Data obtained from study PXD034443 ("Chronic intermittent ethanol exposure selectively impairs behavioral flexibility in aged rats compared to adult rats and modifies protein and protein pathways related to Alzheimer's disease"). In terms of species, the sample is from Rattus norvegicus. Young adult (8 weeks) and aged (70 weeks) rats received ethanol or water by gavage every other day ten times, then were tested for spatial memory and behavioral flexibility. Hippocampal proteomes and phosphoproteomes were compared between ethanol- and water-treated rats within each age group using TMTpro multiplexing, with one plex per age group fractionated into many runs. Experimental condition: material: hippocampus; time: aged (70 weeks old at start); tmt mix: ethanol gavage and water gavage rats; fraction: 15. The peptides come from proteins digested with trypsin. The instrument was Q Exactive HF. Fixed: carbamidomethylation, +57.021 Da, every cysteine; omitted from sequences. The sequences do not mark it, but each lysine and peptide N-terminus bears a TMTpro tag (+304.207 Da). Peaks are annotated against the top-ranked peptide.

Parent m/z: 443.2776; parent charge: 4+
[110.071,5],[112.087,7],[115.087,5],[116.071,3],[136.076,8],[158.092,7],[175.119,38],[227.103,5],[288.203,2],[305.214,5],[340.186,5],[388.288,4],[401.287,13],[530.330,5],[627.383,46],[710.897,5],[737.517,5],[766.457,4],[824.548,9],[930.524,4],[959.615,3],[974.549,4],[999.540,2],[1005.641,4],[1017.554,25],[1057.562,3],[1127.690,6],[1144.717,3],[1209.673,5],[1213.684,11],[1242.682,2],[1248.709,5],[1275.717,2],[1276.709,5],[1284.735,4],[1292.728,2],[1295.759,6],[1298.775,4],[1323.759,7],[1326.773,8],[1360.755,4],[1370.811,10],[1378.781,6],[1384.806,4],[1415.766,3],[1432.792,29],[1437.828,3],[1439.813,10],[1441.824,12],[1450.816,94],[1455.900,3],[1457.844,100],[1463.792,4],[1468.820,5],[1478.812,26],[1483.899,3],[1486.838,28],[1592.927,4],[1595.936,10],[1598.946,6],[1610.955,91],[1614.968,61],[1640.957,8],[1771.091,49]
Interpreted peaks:
  627.383 y5
  175.119 y1
  401.287 y3
  824.548 b2
  136.076 imm. Y
  112.087 imm. R-NH3
  158.092 y1-NH3
  530.330 y4
  737.517 b1
  305.214 intact tag
  766.457 y6-NH3
  959.615 a3
  288.203 y2
First choice: KSYRPELIR (confidence 99%)
Molecular formula: C68[13C]14H138N18[15N]4O20 | Residues the ladder does not order: Y3-R4